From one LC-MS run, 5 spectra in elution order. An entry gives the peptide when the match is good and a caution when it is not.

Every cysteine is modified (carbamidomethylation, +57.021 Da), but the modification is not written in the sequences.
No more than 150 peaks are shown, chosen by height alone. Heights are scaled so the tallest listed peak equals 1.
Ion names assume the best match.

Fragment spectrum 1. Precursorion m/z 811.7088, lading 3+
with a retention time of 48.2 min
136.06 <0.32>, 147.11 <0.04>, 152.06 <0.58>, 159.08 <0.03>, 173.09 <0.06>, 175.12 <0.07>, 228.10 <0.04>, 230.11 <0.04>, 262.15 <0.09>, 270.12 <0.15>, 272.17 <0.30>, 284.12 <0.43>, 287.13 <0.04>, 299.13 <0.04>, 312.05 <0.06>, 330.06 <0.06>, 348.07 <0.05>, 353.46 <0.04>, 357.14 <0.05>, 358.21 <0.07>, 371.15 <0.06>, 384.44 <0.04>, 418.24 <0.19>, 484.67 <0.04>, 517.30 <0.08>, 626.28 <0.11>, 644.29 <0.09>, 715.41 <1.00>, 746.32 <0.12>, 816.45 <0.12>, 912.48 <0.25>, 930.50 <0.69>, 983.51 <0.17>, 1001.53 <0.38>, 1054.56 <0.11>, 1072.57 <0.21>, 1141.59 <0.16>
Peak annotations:
* 715.41 = y7
* 930.50 = y9
* 1001.53 = y10
* 912.48 = y9-H2O
* 1072.57 = y11
* 418.24 = y4
* 983.51 = y10-H2O
* 1141.59 = y12-H3PO4
* 816.45 = y8
* 1054.56 = y11-H2O
* 644.29 = b7-H2O
* 262.15 = y2
* 517.30 = y5
* 358.21 = y7++
* 175.12 = y1
* 173.09 = a2
* 357.14 = b4-H2O
* 287.13 = internal ANT
* 159.08 = internal SA
Top candidate: AESSSSISSSASLS[Phospho]AANTPTVGVSR
Assignment confidence: doubtful, 25%
Runners-up: AESSSSISSSAS[Phospho]LSAANTPTVGVSR (doubtful, 15%); AESSSS[Phospho]ISSSASLSAANTPTVGVSR (doubtful, 10%); AESS[Phospho]SSISSSASLSAANTPTVGVSR (doubtful, 5%); none of these (tentative, 45%)
The fragments leave the site open.
Observed mass: 2432.105 Da

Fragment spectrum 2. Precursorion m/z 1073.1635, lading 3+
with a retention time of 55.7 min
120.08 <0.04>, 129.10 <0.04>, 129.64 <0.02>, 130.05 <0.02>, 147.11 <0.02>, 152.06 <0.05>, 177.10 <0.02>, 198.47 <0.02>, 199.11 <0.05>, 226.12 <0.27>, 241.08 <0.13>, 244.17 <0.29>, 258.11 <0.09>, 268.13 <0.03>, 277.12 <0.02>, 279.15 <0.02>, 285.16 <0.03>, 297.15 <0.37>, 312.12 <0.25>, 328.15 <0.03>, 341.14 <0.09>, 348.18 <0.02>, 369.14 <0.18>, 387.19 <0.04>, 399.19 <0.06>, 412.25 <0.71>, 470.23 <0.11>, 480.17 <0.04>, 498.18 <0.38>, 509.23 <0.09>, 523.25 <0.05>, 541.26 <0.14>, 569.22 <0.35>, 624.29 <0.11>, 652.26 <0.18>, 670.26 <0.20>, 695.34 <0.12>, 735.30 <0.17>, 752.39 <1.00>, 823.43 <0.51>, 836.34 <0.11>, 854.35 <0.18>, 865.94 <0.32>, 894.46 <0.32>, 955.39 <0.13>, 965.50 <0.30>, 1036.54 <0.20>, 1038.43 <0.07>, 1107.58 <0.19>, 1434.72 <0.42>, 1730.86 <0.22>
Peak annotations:
* 752.39 = y7
* 412.25 = y4
* 823.43 = y8
* 1434.72 = y15
* 498.18 = b5-H3PO4
* 297.15 = internal PQA
* 569.22 = b6-H3PO4
* 865.94 = y18++
* 894.46 = y9
* 965.50 = y10
* 244.17 = y2
* 226.12 = internal PQ
* 312.12 = b3-H3PO4
* 1730.86 = y18
* 670.26 = b7-H3PO4
* 1036.54 = y11
* 1107.58 = y12
* 369.14 = b4-H3PO4
* 541.26 = internal PTEAAA
* 241.08 = b2-H3PO4
* 624.29 = internal PQAPTE
* 470.23 = internal PTEAA
* 509.23 = internal PQDPA
* 341.14 = internal PQD
* 258.11 = internal EAG
* 399.19 = internal APTE
* 199.11 = internal PT
* 129.10 = y1-H2O
* 328.15 = internal PTE
* 285.16 = internal AAAA
* 147.11 = y1
Top candidate: [Acetyl]-S[Phospho]EAGEATTTTTTTLPQAPTEAAAAAPQDPAPK
Assignment confidence: confident, 99%
Monoisotopic mass: 3216.4711 Da
Observed mass: 3216.469 Da

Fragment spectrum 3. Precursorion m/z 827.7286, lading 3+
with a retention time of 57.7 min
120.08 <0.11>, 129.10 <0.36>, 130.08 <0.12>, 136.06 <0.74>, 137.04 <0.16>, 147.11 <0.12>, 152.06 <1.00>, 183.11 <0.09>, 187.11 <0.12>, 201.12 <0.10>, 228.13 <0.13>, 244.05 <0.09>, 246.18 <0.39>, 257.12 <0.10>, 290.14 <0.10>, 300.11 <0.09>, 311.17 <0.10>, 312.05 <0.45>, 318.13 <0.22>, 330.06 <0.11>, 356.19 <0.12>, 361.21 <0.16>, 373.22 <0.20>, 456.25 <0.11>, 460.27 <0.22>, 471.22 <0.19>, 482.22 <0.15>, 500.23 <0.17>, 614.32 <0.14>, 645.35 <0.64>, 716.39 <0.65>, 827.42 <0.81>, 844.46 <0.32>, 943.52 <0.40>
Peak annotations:
* 716.39 = y7
* 645.35 = y6
* 943.52 = y9
* 246.18 = y2
* 129.10 = y1-H2O
* 460.27 = y4
* 318.13 = b3
* 500.23 = b5-H2O
* 361.21 = y3
* 228.13 = internal VQ
* 130.08 = y1-NH3
* 147.11 = y1
* 356.19 = internal VQAG
* 257.12 = internal QAG
* 201.12 = internal LS
* 300.11 = b3-H2O
* 183.11 = internal LS-H2O
Top candidate: TTDLSIQS[Phospho]PSADLEVQAGQVDVK
Assignment confidence: tentative, 60%
Runners-up: TTDLS[Phospho]IQSPSADLEVQAGQVDVK (doubtful, 15%); TTDLSIQSPS[Phospho]ADLEVQAGQVDVK (doubtful, 15%)
The fragments leave the site open.
Observed mass: 2480.164 Da

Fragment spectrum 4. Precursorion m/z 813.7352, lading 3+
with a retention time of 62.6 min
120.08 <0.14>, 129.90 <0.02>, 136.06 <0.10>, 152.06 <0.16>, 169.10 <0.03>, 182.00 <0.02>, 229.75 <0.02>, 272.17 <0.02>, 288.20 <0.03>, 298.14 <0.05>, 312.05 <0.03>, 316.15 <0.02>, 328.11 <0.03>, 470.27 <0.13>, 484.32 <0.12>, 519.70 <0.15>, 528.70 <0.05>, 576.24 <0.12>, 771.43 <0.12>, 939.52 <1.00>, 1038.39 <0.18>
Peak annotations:
* 939.52 = y9
* 1038.39 = b10-H2O
* 519.70 = b10-H2O++
* 120.08 = Imm-F
* 470.27 = y9++
* 576.24 = b11-H2O++
* 484.32 = y4
* 771.43 = y7
* 528.70 = b10++
* 169.10 = internal PA
* 288.20 = y2
Top candidate: RGSSGS[Phospho]VDETLFALPAASEPVIR
Assignment confidence: doubtful, 20%
Runners-up: RGS[Phospho]SGSVDETLFALPAASEPVIR (doubtful, 15%); RGSS[Phospho]GSVDETLFALPAASEPVIR (doubtful, 15%); RGSSGSVDET[Phospho]LFALPAASEPVIR (doubtful, 5%); none of these (tentative, 45%)
The fragments leave the site open.
Observed mass: 2438.184 Da

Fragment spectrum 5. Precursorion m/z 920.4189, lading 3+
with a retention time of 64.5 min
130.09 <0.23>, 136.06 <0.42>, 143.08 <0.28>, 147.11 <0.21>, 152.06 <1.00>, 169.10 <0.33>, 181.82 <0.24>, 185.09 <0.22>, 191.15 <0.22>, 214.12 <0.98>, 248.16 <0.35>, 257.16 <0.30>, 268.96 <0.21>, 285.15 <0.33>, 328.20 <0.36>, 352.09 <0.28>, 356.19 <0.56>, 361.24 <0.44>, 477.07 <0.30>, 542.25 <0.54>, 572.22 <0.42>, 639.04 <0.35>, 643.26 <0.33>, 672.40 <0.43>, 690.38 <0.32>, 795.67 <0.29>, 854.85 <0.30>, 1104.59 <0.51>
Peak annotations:
* 214.12 = b3
* 356.19 = b5
* 542.25 = y9++
* 361.24 = y3
* 328.20 = a5
* 248.16 = y2
* 285.15 = b4
* 690.38 = y6
* 257.16 = a4
* 143.08 = b2
* 352.09 = internal PSS[Phospho]
* 130.09 = y1-NH3
* 147.11 = y1
Top candidate: AAAAAAAATMALAAPSS[Phospho]PTPES[Phospho]PTMLTK
Assignment confidence: tentative, 40%
Runners-up: AAAAAAAATMALAAPS[Phospho]SPTPES[Phospho]PTMLTK (doubtful, 15%); AAAAAAAATMALAAPSSPT[Phospho]PES[Phospho]PTMLTK (doubtful, 15%); AAAAAAAATMALAAPSS[Phospho]PT[Phospho]PESPTMLTK (doubtful, 5%); none of these (doubtful, 25%)
The fragments leave the site open.
Observed mass: 2758.235 Da

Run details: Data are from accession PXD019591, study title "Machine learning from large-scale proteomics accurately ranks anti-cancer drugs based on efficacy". Sample origin: Homo sapiens. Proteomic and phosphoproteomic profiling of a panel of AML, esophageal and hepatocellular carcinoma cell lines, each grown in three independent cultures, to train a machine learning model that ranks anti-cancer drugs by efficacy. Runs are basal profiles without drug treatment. Experimental condition: material: cancer cell line. The proteins had been digested by trypsin. Acquisition instrument: Q Exactive Plus.